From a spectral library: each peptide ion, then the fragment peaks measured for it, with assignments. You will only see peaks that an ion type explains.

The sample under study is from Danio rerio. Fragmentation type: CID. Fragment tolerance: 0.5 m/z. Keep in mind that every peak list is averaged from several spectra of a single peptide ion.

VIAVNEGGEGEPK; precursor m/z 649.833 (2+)
284.20 224 b3
355.20 242 y3-H2O
356.40 57 y3-H2O isotope
373.20 117 y3
383.20 145 b4
430.20 190 y4
458.80 154 y9 2+
480.40 93 b5-NH3
497.40 103 b5
541.40 48 y5-H2O
543.80 286 y11 2+
559.40 97 y5
608.40 90 b6-H2O
609.40 224 b6-NH3
616.40 133 y6
626.40 192 b6
640.80 265 precursor-H2O 2+
656.40 58 y7-NH3
666.40 73 b7-NH3
673.40 797 y7
674.40 199 y7 isotope
723.40 87 b8-NH3
784.40 76 y8-H2O
802.40 299 y8
803.40 170 y8 isotope
852.40 109 b9-NH3
853.40 67 b9-NH3 isotope
869.40 97 b9
909.40 79 b10-NH3
910.40 49 b10-NH3 isotope
916.40 999 y9
917.40 369 y9 isotope
926.60 176 b10
927.60 62 b10 isotope
1015.60 335 y10
1016.60 208 y10 isotope
1055.60 489 b11
1056.60 274 b11 isotope
1086.60 954 y11
1087.60 523 y11 isotope
Confidence: 99%

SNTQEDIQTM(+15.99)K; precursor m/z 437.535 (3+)
319.00 90 y5 2+
395.20 500 y3
396.20 96 y3 isotope
431.40 818 b4
431.80 999 precursor-H2O 3+
523.20 617 y4
524.20 170 y4 isotope
560.20 75 b5
675.40 288 b6
788.40 75 b7
Confidence: 99%

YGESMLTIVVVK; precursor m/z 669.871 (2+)
345.20 140 y3
350.20 194 b3
444.40 543 y4
445.20 205 y4 isotope
550.20 250 b5-H2O
557.40 281 y5
568.40 278 b5
658.60 779 y6
663.40 311 b6-H2O
771.60 999 y7
772.60 469 y7 isotope
877.40 143 b8-H2O
902.80 246 y8
976.60 100 b9-H2O
989.80 444 y9
1118.80 122 y10
Confidence: 99%

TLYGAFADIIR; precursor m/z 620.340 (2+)
187.00 183 a2
215.00 171 b2
288.00 129 y2
378.20 110 b3
401.40 108 y3
417.20 94 b4-H2O
488.20 233 b5-H2O
506.20 170 b5
513.20 999 y9 2+
516.40 343 y4
587.40 597 y5
611.20 164 precursor-H2O 2+
635.20 157 b6-H2O
653.40 182 b6
706.40 206 b7-H2O
724.40 173 b7
734.40 851 y6
805.40 192 y7
839.40 95 b8
862.40 522 y8
934.40 79 b9-H2O
1025.60 966 y9
1065.60 152 b10
Confidence: 99%